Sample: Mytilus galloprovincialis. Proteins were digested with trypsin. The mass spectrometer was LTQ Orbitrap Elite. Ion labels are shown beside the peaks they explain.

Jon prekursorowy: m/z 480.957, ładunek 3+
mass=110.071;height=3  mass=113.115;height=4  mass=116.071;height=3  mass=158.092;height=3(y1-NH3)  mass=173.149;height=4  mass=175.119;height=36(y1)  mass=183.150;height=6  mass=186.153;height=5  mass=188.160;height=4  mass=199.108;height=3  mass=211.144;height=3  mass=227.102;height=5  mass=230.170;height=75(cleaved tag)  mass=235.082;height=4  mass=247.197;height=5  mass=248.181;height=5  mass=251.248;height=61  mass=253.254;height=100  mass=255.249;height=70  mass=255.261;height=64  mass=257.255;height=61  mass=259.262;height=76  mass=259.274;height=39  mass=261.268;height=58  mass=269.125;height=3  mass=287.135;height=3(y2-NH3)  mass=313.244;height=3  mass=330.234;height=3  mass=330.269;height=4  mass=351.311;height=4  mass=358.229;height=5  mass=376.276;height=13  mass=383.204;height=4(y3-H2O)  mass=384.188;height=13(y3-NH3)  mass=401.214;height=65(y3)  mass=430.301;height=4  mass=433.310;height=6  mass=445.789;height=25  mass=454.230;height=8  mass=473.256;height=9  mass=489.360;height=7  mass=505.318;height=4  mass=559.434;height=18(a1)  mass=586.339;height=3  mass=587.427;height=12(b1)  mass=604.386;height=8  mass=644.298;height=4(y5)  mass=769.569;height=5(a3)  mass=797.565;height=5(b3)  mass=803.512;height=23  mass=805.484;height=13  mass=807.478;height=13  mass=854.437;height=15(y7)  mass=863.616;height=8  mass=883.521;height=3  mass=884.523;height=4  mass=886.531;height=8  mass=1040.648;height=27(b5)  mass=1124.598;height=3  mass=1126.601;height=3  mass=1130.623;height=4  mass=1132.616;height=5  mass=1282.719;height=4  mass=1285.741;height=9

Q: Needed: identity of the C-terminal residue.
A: R, arginine.

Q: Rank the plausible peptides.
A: [+229.1629]-K[+229.1629]PIQDPER [0.95]

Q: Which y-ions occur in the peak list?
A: y1, y3, y5 and y7.

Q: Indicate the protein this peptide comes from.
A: Nuclear pore complex protein Nup98-Nup96 (MGAL_10B024820, A0A8B6DUI3), residues 870 to 877.

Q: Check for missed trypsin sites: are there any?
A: No missed cleavages.

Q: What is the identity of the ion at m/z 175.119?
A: The peak at m/z 175.119 is y1: the last residue (R), charge 1+.